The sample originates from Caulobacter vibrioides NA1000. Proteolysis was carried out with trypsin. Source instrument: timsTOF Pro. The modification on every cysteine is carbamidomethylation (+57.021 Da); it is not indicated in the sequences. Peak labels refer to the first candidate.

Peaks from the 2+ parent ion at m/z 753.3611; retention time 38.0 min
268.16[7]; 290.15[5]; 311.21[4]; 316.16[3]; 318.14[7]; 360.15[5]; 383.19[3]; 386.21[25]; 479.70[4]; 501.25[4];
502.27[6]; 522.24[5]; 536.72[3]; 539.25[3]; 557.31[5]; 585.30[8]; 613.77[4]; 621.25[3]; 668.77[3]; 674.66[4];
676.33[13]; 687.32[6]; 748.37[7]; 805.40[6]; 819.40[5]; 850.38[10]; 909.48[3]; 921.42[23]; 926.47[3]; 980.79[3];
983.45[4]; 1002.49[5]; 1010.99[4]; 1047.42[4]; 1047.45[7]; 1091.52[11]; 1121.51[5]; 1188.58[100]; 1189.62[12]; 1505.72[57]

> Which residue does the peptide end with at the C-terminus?
That is arginine (R).

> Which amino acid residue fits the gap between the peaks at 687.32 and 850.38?
Taking the difference yields 163.06, in agreement with tyrosine (Y), residue mass 163.06.

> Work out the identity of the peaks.
1188.58 (y10+) | 1505.72 (prec+) | 386.21 (y3+) | 921.42 (y7+) | 676.33 (y11++) | 1091.52 (y9+) | 850.38 (y6+) | 585.30 (b6+) | 318.14 (b3+) | 687.32 (y5+) | 290.15 (a3+) | 819.40 (b8+) | 501.25 (y4+)

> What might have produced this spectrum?
GPYPGIAYWDPNR
Reliability: 0.99

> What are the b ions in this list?
b3, b6 and b8.

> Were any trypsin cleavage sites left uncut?
There are none.